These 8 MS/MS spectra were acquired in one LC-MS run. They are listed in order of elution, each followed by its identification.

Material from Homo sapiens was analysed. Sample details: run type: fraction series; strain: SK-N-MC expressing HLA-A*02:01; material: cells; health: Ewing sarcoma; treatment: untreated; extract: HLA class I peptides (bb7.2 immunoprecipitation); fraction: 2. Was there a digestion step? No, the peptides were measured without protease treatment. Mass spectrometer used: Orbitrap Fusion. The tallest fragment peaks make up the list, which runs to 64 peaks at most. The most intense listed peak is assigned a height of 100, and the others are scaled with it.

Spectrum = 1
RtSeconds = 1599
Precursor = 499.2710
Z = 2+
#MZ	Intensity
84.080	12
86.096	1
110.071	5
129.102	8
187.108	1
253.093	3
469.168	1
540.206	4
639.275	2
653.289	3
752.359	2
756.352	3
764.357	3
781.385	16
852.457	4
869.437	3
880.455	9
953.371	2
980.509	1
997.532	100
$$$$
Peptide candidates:
1) KLASEHDVV: 0.99
Modified residues: none | Error: +3.4 ppm | Cleavages seen: 4 of 8
Fragment ions: 756.352: y7, 869.437: y8, 781.385: b7, 880.455: b8, 764.357: b7-17, 852.457: a8, 997.532: prec, 469.168: internal-SEHD, 84.080: immonium K-17, 86.096: immonium L/I, 110.071: immonium H

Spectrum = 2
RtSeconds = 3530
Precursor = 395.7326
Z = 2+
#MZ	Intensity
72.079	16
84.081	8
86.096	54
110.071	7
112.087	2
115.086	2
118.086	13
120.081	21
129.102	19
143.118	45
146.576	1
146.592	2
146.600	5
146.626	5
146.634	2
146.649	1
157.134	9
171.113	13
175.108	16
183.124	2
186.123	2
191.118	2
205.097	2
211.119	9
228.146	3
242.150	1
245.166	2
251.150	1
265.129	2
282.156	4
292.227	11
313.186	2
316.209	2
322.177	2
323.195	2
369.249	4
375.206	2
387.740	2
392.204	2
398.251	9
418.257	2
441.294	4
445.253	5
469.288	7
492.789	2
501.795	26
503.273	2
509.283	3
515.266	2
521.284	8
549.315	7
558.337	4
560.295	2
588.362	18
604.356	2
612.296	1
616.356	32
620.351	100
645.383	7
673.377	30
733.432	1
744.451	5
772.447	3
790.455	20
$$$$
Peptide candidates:
1) GLARAFGV: 0.99
Modified residues: none | Error: +1.2 ppm | Cleavages seen: 7 of 7
Fragment ions: 118.086: y1, 175.108: y2, 322.177: y3, 549.315: y5, 620.351: y6, 733.432: y7, 171.113: b2, 242.150: b3, 398.251: b4, 469.288: b5, 616.356: b6, 673.377: b7, 191.118: b4-17(2+), 143.118: a2, 441.294: a5, 588.362: a6, 645.383: a7, 790.455: prec, 205.097: internal-FG, 228.146: internal-AR, 72.079: immonium V, 86.096: immonium L/I, 112.087: immonium R-17, 120.081: immonium F

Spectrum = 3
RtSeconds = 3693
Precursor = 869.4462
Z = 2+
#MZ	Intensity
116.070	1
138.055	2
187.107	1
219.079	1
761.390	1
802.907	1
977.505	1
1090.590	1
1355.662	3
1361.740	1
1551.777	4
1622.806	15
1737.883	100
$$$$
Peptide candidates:
1) AM(ox)SAGTLLTAHSPTPVAP: 0.90
Modified residues: oxidation on M2 | Error: +0.6 ppm | Cleavages seen: 7 of 17
Fragment ions: 116.070: y1, 187.107: y2, 977.505: y10, 1090.590: y11, 1361.740: y14, 219.079: b2, 761.390: b8, 1355.662: b14, 1551.777: b16, 1622.806: b17, 802.907: b17-18(2+), 1737.883: prec

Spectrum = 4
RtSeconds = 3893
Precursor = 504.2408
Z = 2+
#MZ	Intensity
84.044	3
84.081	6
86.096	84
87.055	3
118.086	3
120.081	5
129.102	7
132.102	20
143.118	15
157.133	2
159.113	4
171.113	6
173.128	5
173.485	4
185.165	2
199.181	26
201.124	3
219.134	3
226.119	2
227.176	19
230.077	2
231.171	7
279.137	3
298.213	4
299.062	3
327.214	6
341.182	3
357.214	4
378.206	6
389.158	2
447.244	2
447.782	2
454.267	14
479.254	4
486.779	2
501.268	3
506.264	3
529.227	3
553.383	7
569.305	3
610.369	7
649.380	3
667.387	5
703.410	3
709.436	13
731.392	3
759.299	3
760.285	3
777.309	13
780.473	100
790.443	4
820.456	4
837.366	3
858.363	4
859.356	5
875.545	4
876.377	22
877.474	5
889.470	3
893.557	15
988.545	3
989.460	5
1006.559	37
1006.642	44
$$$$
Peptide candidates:
1) GLNDETM(ox)VL: 0.99
Modified residues: oxidation on M7 | Error: +2.9 ppm | Cleavages seen: 5 of 8
Fragment ions: 132.102: y1, 231.171: y2, 378.206: y3, 479.254: y4, 837.366: y7, 171.113: b2, 529.227: b5, 777.309: b7, 876.377: b8, 759.299: b7-18, 760.285: b7-17, 858.363: b8-18, 859.356: b8-17, 143.118: a2, 84.044: immonium E-18, 86.096: immonium L/I, 87.055: immonium N
Apparently also in the isolation window: ILAVRPPQI (2+, m/z 503.82): 227.176: b2, 298.213: b3, 357.214: y3, 454.267: y4, 553.383: b5, 610.369: y5, 709.436: y6, 780.473: y7, 875.545: b8, 893.557: y8

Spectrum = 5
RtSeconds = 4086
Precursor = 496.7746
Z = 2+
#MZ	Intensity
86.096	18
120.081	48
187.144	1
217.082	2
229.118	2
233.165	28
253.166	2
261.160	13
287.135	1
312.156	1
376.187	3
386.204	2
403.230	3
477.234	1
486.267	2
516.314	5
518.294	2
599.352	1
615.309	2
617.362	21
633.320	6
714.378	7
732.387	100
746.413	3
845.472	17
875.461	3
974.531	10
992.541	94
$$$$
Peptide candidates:
1) FLDTLREV: 0.99
Modified residues: none | Error: +0.8 ppm | Cleavages seen: 7 of 7
Fragment ions: 403.230: y3, 516.314: y4, 617.362: y5, 732.387: y6, 845.472: y7, 261.160: b2, 376.187: b3, 477.234: b4, 746.413: b6, 875.461: b7, 229.118: y2-18, 386.204: y3-17, 599.352: y5-18, 714.378: y6-18, 233.165: a2, 992.541: prec, 217.082: internal-DT, 486.267: internal-DTLR, 86.096: immonium L/I, 120.081: immonium F

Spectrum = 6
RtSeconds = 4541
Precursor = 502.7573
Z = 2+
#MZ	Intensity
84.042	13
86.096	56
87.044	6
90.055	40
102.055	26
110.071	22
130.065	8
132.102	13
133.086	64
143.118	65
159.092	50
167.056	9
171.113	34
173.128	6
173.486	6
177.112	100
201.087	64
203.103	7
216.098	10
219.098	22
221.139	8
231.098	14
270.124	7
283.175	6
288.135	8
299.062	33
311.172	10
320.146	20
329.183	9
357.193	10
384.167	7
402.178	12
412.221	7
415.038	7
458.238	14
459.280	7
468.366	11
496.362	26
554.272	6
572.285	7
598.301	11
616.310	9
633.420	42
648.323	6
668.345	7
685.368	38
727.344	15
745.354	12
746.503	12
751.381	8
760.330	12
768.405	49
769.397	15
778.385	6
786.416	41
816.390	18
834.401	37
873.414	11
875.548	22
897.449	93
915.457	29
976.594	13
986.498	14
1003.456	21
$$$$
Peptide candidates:
1) AVWTNLTEA: 0.99
Modified residues: none | Error: +2.6 ppm | Cleavages seen: 7 of 8
Fragment ions: 90.055: y1, 219.098: y2, 320.146: y3, 648.323: y6, 834.401: y7, 171.113: b2, 357.193: b3, 458.238: b4, 572.285: b5, 685.368: b6, 786.416: b7, 915.457: b8, 201.087: y2-18, 816.390: y7-18, 554.272: b5-18, 668.345: b6-17, 768.405: b7-18, 897.449: b8-18, 143.118: a2, 203.103: internal-TE-28, 216.098: internal-TN, 231.098: internal-TE, 270.124: internal-WT-18, 288.135: internal-WT, 311.172: internal-TNL-18, 329.183: internal-TNL, 384.167: internal-WTN-18, 402.178: internal-WTN, 86.096: immonium L/I, 102.055: immonium E, 159.092: immonium W

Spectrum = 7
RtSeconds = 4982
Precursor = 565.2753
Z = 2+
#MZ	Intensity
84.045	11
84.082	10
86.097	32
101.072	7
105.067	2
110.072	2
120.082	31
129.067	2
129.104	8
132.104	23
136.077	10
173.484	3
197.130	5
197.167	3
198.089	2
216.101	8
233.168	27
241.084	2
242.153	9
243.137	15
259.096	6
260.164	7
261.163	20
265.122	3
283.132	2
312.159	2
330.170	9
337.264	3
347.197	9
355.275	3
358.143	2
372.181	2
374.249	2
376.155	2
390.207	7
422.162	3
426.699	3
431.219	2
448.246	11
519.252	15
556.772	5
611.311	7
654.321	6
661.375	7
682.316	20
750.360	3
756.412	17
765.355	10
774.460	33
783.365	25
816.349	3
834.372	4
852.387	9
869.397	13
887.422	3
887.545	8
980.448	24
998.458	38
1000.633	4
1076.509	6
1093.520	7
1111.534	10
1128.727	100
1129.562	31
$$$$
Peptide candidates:
1) FLEEYTSQL: 0.99
Modified residues: none | Error: +1.9 ppm | Cleavages seen: 7 of 8
Fragment ions: 132.104: y1, 260.164: y2, 347.197: y3, 448.246: y4, 611.311: y5, 869.397: y7, 261.163: b2, 390.207: b3, 519.252: b4, 682.316: b5, 783.365: b6, 998.458: b8, 242.153: y2-18, 243.137: y2-17, 330.170: y3-17, 431.219: y4-17, 765.355: b6-18, 852.387: b7-18, 980.448: b8-18, 233.168: a2, 654.321: a5, 556.772: prec-17(2+), 1129.562: prec, 198.089: internal-SQ-18, 216.101: internal-SQ, 241.084: internal-EE-18, 259.096: internal-EE, 265.122: internal-YT, 372.181: internal-LEE, 422.162: internal-EEY, 84.045: immonium E-18, 86.097: immonium L/I, 101.072: immonium Q, 120.082: immonium F, 136.077: immonium Y

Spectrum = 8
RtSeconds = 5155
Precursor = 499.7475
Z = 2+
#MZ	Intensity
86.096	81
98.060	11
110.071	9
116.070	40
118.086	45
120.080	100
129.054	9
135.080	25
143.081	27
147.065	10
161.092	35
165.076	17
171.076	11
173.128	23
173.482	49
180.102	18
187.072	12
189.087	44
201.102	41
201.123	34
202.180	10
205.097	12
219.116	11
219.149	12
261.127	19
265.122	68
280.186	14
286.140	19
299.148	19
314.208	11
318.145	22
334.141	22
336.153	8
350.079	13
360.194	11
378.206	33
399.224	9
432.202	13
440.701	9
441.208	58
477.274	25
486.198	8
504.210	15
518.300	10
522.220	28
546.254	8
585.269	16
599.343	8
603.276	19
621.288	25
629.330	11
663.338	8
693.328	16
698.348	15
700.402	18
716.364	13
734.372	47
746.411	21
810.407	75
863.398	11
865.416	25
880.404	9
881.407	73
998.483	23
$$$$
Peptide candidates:
1) STFGEVLM(ox)V: 0.99
Modified residues: oxidation on M8 | Error: +1.4 ppm | Cleavages seen: 6 of 8
Fragment ions: 118.086: y1, 265.122: y2, 378.206: y3, 477.274: y4, 663.338: y6, 810.407: y7, 189.087: b2, 336.153: b3, 522.220: b5, 621.288: b6, 734.372: b7, 881.407: b8, 201.123: y2-64, 314.208: y3-64, 360.194: y3-18, 599.343: y6-64, 746.411: y7-64, 171.076: b2-18, 318.145: b3-18, 504.210: b5-18, 603.276: b6-18, 716.364: b7-18, 863.398: b8-18, 161.092: a2, 998.483: prec, 187.072: internal-GE, 205.097: internal-FG, 261.127: internal-LM(ox), 286.140: internal-GEV, 334.141: internal-FGE, 399.224: internal-GEVL, 86.096: immonium L/I, 120.080: immonium F